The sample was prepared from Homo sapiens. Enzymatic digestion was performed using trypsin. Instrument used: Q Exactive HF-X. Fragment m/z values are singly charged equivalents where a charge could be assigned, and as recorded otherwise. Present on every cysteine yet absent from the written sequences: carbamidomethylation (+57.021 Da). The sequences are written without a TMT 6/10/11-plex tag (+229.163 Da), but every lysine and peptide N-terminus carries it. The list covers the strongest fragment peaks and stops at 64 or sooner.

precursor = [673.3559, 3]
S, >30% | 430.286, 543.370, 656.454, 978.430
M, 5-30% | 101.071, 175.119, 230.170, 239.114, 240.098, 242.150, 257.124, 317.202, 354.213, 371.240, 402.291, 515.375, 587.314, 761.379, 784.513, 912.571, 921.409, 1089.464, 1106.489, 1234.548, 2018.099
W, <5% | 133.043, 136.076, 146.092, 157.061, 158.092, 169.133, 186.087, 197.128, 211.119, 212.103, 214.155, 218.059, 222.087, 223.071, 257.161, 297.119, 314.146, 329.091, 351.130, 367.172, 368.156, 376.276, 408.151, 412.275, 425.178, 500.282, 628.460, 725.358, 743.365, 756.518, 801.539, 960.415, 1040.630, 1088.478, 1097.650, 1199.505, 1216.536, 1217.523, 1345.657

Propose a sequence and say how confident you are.
SLIIQQQGCSSSEPVR
Match confidence: 99%
Runners-up: none in contention

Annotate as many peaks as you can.
  543.37 b3
  656.45 b4
  430.29 b2
  978.43 y9
  371.24 y3
  784.51 b5
  761.38 y7
  101.07 immonium Q
  354.21 y3-NH3
  175.12 y1
  515.38 a3
  1106.49 y10
  317.20 b1
  921.41 y8
  587.31 y5
  257.12 int QQ
  230.17 intact tag
  402.29 a2
  1089.46 y10-NH3
  912.57 b6
  242.15 int IQ
  1234.55 y11
  133.04 immonium C(cam)
  1217.52 y11-NH3
  628.46 a4
  197.13 int PV
  1088.48 y10-H2O
  169.13 int PV-CO
  500.28 y4
  1216.54 y11-H2O
  756.52 a5
  960.42 y9-H2O
  186.09 int QG
  1097.65 b8
  158.09 y1-NH3
  257.16 y2-NH3
  1040.63 b7
  412.28 b2-H2O
  218.06 int GC
  314.15 int QQG
  743.37 y7-H2O
  214.16 int IQ-CO

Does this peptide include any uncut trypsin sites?
None present.

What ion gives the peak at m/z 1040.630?
The identity of the m/z 1040.630 peak is b7: the first 7 residues (SLIIQQQ), charge 1+.

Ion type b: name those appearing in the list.
b1, b2, b3, b4, b5, b6, b7 and b8.

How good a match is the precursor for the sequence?
Error in ppm: -0.3 (calculated m/z 673.3561).